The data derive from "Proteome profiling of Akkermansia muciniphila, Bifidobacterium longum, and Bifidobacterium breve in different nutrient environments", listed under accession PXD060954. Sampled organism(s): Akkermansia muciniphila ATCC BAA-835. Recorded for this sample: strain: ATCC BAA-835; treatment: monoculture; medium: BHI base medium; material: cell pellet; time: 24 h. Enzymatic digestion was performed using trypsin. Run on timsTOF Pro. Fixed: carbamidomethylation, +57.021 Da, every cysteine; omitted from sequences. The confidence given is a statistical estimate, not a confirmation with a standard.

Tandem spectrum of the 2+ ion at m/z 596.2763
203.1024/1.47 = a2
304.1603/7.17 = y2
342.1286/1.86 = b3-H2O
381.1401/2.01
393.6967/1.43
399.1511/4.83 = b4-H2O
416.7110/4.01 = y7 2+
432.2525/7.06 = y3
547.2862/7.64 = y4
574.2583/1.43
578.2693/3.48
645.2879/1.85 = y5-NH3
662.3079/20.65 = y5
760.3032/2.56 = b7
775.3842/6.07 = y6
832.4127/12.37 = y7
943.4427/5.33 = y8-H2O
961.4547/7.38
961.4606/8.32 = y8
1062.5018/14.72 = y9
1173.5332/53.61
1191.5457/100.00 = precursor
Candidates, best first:
1) ETEGLDDKER (confidence 0.99)
Chemical formula: C47H78N14O22; Precursor error: -2.9 ppm; Intensity explained: 75%; Cleavages seen: 8 of 9; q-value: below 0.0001; From protein: Uncharacterized protein (Amuc_0115, B2ULR6); Residues: 149-158; Precursor neutral mass: 1190.538 Da; Order not fixed by the main ion series: E9-R10